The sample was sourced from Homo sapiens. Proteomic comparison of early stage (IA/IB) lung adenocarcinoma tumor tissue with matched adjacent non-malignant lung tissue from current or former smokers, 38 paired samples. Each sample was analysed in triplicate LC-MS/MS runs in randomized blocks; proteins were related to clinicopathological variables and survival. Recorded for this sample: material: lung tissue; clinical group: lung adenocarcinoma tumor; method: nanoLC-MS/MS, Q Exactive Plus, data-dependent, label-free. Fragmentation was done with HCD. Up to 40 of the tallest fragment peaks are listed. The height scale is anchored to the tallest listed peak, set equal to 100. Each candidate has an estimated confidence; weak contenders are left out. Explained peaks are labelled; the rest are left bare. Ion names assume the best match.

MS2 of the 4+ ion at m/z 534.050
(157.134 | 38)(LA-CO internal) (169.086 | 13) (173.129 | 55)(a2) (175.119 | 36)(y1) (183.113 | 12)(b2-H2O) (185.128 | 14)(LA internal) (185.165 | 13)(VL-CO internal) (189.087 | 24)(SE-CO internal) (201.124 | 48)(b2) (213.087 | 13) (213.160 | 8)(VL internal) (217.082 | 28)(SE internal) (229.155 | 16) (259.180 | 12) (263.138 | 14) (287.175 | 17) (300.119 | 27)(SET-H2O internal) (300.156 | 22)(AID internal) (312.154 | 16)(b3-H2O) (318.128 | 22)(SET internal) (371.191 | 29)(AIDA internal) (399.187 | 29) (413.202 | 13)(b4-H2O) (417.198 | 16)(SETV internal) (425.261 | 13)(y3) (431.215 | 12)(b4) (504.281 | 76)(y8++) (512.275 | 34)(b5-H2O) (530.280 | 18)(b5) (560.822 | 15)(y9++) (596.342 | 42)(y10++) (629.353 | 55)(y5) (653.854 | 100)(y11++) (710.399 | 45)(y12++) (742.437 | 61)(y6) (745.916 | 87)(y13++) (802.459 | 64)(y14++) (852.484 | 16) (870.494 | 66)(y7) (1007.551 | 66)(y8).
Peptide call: ISETVLAIDAIHQLGFIHR
Posterior probability: 99%
Share of listed intensity explained: 90%
Bonds covered: 14 of 18
Source protein: Serine/threonine-protein kinase 38-like (STK38L, Q9Y2H1)
Taxon: Homo sapiens
Order not shown by the fragments: I1-S2, E3-T4, G15-F16, I17-H18